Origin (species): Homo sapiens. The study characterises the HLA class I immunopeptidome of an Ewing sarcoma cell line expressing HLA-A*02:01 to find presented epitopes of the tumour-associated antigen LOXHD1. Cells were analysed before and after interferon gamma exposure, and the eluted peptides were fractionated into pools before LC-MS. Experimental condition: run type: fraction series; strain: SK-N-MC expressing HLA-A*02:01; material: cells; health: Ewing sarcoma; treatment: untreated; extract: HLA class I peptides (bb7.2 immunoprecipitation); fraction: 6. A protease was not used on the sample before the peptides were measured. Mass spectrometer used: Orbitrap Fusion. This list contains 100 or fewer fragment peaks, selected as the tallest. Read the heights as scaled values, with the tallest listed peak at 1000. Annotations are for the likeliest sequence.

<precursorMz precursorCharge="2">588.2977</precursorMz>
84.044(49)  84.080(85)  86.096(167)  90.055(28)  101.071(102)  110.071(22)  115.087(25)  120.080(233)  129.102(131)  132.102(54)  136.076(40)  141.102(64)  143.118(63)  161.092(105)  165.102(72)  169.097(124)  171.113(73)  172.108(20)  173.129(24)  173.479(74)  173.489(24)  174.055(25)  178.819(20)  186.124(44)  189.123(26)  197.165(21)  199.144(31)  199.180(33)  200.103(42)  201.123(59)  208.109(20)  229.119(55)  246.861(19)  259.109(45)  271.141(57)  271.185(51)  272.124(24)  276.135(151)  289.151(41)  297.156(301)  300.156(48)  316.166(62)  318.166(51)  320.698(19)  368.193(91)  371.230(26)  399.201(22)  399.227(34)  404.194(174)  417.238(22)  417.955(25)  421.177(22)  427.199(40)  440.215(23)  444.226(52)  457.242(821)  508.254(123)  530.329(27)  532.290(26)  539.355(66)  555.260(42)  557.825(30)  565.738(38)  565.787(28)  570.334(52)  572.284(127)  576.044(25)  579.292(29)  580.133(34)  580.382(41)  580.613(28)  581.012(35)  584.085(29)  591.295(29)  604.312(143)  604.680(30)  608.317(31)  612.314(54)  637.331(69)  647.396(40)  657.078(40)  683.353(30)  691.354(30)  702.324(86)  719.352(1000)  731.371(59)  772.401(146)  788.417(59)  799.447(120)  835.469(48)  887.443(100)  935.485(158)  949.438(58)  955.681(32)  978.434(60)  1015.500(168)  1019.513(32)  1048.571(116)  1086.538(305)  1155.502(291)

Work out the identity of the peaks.
y1 +A	90.055
y2 +A	161.092
y3 +Q	289.151
y5 +PA	457.242
y6 +F	604.312
y8 +PA	772.401
b2 +FQ	276.135
b3 +Q	404.194
b5 +PA	572.284
b6 +F	719.352
b8 +PA	887.443
b9 +Q	1015.500
b10 +A	1086.538
y3-H2O	271.141
y3-NH3	272.124
y5-NH3	440.215
b2-NH3	259.109
b5-NH3	555.260
b6-NH3	702.324
a6	691.354
prec-H2O^2	579.292
PA-CO internal	141.102
PA internal	169.097
AQ-CO internal	172.108
AQ internal	200.103
QPA internal	297.156
PAF internal	316.166
PAQA internal	368.193
QPAF internal	444.226
PAFPAQ internal	612.314
immonium Q-NH3	84.044
immonium Q	101.071
immonium F	120.080

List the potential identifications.
FQQPAFPAQAA
Probability: 99%
Next best: none in contention

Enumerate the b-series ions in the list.
b2, b3, b5, b6, b8, b9 and b10.